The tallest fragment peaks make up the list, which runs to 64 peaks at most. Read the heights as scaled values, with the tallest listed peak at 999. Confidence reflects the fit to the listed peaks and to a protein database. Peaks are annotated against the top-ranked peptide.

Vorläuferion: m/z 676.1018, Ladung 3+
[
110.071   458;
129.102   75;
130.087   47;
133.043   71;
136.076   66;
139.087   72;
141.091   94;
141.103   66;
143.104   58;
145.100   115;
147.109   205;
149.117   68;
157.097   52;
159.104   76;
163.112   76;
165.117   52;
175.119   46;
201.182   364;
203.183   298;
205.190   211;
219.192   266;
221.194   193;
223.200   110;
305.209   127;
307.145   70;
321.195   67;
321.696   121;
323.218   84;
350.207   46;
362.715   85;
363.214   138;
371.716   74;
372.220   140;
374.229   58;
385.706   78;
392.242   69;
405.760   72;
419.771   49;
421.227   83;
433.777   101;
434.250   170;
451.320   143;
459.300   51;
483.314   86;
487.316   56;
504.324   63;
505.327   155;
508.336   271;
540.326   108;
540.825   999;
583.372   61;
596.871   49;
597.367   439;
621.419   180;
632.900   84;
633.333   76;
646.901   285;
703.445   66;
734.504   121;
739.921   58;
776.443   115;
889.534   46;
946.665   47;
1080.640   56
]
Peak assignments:
- 540.825: b4^2+
- 597.367: b5^2+
- 646.901: b6^2+
- 508.336: y2
- 621.419: y3
- 434.250: b1
- 451.320: y1
- 305.209: whole tag
- 734.504: y4
- 433.777: b2^2+
- 483.314: b3^2+
- 703.445: b7^2+
- 1080.640: b4
- 946.665: y6
What it could be:
- [+304.2054]-EK[+304.2054]VDLVLLGK[+304.2054] | confident
PTMs: an iTRAQ 8-plex tag on the N-terminus, an iTRAQ 8-plex tag on K2 and an iTRAQ 8-plex tag on K10
Chemical formula: C72[13C]21H164N21[15N]3O24
Matched intensity: 37%
Source protein: Electron transfer flavoprotein subunit beta (ETFB, A0A452EW92)
Residues whose order the peaks leave open: none

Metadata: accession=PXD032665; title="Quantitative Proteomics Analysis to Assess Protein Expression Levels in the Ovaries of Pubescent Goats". This sample is of Capra hircus origin. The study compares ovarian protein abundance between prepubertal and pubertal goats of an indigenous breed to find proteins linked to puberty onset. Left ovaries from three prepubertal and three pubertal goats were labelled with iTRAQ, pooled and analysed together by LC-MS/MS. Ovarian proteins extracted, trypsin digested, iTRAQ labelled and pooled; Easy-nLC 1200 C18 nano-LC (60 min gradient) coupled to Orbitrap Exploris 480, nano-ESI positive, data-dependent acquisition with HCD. Conditions of this sample: strain: Anhui white goat; material: ovary; itraq mix: prepubertal and pubertal ovaries. Proteins were proteolysed with trypsin.